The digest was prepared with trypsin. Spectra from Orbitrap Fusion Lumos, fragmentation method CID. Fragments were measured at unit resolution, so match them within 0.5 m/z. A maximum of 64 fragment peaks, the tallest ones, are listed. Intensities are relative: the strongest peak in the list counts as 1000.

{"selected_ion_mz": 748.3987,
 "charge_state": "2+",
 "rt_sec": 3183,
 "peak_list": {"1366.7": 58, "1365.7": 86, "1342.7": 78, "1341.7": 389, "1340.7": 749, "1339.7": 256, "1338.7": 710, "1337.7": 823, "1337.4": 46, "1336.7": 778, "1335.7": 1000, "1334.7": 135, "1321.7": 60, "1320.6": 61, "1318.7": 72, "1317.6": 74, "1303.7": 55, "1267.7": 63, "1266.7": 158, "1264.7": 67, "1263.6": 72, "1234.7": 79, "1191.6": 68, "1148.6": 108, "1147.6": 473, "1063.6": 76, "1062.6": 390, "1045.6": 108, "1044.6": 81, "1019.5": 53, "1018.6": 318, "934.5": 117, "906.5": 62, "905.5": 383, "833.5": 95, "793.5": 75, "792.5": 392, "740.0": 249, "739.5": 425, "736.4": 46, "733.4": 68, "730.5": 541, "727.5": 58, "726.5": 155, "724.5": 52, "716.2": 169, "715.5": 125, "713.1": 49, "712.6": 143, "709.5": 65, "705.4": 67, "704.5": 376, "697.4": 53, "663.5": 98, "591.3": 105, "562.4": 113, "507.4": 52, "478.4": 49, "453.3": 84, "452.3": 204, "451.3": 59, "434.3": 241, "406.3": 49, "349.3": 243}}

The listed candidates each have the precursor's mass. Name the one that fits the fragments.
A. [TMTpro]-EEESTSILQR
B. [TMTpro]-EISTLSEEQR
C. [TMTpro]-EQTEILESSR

Answer: C, [TMTpro]-EQTEILESSR. Tally of matched b and y ions: 3 for A, 3 for B and 16 for C.

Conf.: 99%
Assignments:
349.3	y3 +SSR
478.4	y4 +E
591.3	y5 +L
704.5	y6 +I
833.5	y7 +E
934.5	y8 +T
1062.6	y9 +Q
434.3	b1 +[TMTpro]-E
562.4	b2 +Q
663.5	b3 +T
792.5	b4 +E
905.5	b5 +I
1018.6	b6 +L
1147.6	b7 +E
1234.7	b8 +S
1321.7	b9 +S
1044.6	y9-18
1045.6	y9-17
1303.7	b9-18
406.3	a1
739.5	precursor-18^2
705.4	y6+i
793.5	b4+i
906.5	b5+i
1019.5	b6+i
1063.6	y9+i
1148.6	b7+i